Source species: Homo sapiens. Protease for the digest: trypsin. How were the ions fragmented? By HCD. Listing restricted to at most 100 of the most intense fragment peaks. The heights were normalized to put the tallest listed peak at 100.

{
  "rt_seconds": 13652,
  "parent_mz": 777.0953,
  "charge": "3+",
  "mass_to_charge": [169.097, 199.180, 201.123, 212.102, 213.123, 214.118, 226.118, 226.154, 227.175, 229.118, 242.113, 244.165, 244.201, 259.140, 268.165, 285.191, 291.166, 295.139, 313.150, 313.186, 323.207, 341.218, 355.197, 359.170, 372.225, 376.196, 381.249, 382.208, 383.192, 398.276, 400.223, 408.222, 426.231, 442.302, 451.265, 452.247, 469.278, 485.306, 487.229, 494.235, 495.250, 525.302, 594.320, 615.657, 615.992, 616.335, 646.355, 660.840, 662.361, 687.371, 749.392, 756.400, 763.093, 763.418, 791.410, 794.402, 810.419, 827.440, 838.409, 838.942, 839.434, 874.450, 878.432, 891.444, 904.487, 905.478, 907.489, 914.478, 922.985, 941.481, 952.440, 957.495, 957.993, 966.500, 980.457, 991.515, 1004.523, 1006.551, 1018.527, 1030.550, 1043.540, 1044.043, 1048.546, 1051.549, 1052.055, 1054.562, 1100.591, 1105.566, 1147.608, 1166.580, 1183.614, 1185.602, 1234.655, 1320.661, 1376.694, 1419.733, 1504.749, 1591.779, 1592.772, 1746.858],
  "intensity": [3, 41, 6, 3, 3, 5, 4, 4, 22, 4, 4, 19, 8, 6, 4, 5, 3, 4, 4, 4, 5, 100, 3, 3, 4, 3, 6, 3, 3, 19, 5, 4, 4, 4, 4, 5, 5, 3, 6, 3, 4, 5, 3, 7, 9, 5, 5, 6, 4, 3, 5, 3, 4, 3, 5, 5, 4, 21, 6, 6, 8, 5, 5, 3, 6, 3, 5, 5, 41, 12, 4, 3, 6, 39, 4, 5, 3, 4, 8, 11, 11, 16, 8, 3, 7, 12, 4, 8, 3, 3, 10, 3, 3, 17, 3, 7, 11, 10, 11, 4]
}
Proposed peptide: ILK(+43.01)SPAGSIVHELNPNFQPPK - uncertain, 60%; or (+43.01)-ILKSPAGSIVHELNPNFQPPK - uncertain, 40%
The doubt is over which residue is modified.
From protein: Asparagine--tRNA ligase, cytoplasmic (NARS1, O43776); Location: 365-385; Organism: Homo sapiens; Measured neutral mass: 2328.264 Da
Explained peaks (best match): 244.165 = y2, 341.218 = y3, 469.278 = y4, 616.335 = y5, 827.440 = y7, 941.481 = y8, 1054.562 = y9, 1183.614 = y10, 1320.661 = y11, 660.840 = y11^2, 1419.733 = y12, 810.419 = y14^2, 838.942 = y15^2, 874.450 = y16^2, 922.985 = y17^2, 966.500 = y18^2, 1052.055 = y19^2, 227.175 = b2, 398.276 = b3, 485.306 = b4, 1043.540 = b19^2, 226.154 = y2-18, 323.207 = y3-18, 451.265 = y4-18, 452.247 = y4-17, 1166.580 = y10-17, 914.478 = y17-17^2, 957.495 = y18-18^2, 957.993 = y18-17^2, 381.249 = b3-17, 199.180 = a2, 169.097 = int PA, 201.123 = int SI, 212.102 = int NP, 226.118 = int QP, 259.140 = int K(+43.01)S, 285.191 = int LK(+43.01), 313.150 = int SPAG, 359.170 = int PNF, 372.225 = int LK(+43.01)S, 426.231 = int PAGSI, 487.229 = int PNFQ, 494.235 = int HELN, 525.302 = int PAGSIV, 1044.043 = b19^2 M+1